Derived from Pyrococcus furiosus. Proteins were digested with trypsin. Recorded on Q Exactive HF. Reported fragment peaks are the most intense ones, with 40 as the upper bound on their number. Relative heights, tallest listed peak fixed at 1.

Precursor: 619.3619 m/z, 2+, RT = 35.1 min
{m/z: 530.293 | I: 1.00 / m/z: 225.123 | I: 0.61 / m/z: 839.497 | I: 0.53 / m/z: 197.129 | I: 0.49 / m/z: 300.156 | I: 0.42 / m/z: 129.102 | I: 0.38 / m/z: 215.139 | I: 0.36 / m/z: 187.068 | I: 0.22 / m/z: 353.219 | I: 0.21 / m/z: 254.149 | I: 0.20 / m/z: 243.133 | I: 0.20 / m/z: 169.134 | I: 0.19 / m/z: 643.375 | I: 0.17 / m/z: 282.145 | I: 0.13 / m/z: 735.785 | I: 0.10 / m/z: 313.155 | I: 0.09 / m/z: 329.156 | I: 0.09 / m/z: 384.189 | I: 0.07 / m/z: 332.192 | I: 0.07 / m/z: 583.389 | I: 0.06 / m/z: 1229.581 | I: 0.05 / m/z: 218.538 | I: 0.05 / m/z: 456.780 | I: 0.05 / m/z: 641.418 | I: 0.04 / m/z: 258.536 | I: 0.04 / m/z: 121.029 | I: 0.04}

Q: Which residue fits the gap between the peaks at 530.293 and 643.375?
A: The spacing of 113.082 matches leucine or isoleucine (L/I), whose residue mass is 113.084.

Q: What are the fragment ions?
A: 129.102 = y(1)-H2O, 169.134 = int(VP-CO), 197.129 = int(VP), 215.139 = a(2), 225.123 = b(2)-H2O, 243.133 = b(2), 254.149 = int(GVP), 282.145 = b(3)-H2O, 300.156 = b(3), 332.192 = y(3), 353.219 = int(GVPV), 384.189 = int(PTNA), 530.293 = y(5), 643.375 = y(6), 839.497 = y(8)

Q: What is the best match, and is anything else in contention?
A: {"ELGVPVIPTNAK": "99%"}